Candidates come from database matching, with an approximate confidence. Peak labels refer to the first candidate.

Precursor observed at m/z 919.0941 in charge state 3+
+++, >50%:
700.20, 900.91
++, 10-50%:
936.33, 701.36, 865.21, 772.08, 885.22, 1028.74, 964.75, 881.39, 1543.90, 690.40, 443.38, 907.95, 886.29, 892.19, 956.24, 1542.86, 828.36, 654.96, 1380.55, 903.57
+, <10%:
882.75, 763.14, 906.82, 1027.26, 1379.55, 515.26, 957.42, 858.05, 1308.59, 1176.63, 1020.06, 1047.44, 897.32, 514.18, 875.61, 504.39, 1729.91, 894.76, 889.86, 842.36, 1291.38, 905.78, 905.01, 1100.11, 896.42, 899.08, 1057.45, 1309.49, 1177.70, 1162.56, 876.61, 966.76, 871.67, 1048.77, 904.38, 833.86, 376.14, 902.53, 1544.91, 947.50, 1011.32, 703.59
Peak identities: 700.20 -> y7, 900.91 -> b13 2+, 936.33 -> b14 2+, 701.36 -> y7 isotope, 865.21 -> b12 2+, 772.08 -> b11 2+, 885.22 -> y9, 1028.74 -> b16 2+, 964.75 -> b15 2+, 690.40 -> b10 2+, 443.38 -> y9 2+ or y5, 886.29 -> y9 isotope, 956.24 -> y10, 1542.86 -> b11, 828.36 -> y8, 654.96 -> b9 2+, 763.14 -> b11-H2O 2+, 1027.26 -> y11, 1379.55 -> b10, 515.26 -> b2, 957.42 -> y10 isotope, 1308.59 -> b9, 1047.44 -> b7, 514.18 -> y11 2+, 1309.49 -> b9 isotope
Putative peptide: [+229.1629]-WVDGSSWNFAYWAAGQPC[+57.0215]PGGGR - near certain
Modifications: a TMT 6/10/11-plex tag on the N-terminus and carbamidomethylation on C18
Calculated monoisotopic mass: 2754.2600 Da
Mass error: +0.2 ppm
Matched intensity: 68%
Neutral mass: 2754.260 Da
Order not shown by the fragments: W1-V2, D3-W7, N8-F9, P17-R23

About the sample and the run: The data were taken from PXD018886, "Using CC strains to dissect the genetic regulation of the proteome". The sample originates from Mus musculus. Digestion enzyme: trypsin. These are CID spectra acquired on Orbitrap Fusion Lumos. Fragment m/z values are accurate only to about 0.5.